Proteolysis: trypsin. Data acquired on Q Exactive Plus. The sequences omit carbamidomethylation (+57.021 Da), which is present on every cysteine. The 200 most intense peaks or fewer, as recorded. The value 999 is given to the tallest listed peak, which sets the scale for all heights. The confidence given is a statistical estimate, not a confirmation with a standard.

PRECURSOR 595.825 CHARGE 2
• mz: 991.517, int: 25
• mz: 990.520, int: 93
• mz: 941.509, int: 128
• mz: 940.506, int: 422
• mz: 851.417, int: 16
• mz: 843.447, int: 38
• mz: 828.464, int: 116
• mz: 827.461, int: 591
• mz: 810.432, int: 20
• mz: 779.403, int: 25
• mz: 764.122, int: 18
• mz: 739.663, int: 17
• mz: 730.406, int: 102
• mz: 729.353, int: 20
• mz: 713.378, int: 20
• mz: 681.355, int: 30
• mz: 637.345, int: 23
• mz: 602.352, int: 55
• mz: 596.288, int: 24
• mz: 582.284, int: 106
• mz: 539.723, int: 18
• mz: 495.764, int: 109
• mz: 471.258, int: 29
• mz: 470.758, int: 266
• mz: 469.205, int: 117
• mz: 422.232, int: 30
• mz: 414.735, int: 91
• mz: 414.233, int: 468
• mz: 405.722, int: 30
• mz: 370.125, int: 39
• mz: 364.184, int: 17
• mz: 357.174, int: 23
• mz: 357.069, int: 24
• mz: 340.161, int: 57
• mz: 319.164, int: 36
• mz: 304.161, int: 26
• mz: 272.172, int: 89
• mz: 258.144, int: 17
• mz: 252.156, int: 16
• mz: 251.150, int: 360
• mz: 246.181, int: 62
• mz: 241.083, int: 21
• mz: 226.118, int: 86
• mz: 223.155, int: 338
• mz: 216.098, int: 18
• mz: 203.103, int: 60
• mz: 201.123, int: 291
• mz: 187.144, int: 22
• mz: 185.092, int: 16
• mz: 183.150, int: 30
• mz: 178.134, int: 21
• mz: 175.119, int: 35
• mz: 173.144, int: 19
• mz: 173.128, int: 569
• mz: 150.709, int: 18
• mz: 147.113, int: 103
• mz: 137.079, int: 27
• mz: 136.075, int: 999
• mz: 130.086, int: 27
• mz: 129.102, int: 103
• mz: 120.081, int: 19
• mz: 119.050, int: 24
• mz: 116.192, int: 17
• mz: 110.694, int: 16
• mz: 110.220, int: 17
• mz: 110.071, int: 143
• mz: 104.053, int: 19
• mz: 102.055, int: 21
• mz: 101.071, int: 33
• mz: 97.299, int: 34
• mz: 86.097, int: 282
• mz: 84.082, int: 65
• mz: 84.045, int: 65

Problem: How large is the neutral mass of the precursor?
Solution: Using (m/z − 1.00728) × 2, the mass is 1189.635 Da.

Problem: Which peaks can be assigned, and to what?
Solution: {"147.113": "y1", "246.181": "y2", "602.352": "y5", "730.406": "y6", "827.461": "y7", "414.233": "y7^2", "990.520": "y8", "495.764": "y8^2", "201.123": "b2", "364.184": "b3", "129.102": "y1-H2O", "130.086": "y1-NH3", "713.378": "y6-NH3", "810.432": "y7-NH3", "405.722": "y7-NH3^2", "173.128": "a2", "226.118": "int PQ", "340.161": "int PQN", "357.174": "int NEI", "469.205": "int PQNE", "582.284": "int PQNEI", "681.355": "int PQNEIV", "84.045": "E-H2O immonium", "84.082": "K-NH3 immonium", "86.097": "L/I immonium", "101.071": "Q immonium", "102.055": "E immonium", "136.075": "Y immonium", "137.079": "Y immonium isotope", "414.735": "y7^2 isotope", "828.464": "y7 isotope", "991.517": "y8 isotope"}

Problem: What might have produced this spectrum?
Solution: SLYPQNEIVK
ID confidence: very strong

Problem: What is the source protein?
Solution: Rhoptry neck protein RON3 (TGGT1_223920, S7UWM8), residues 1687 to 1696.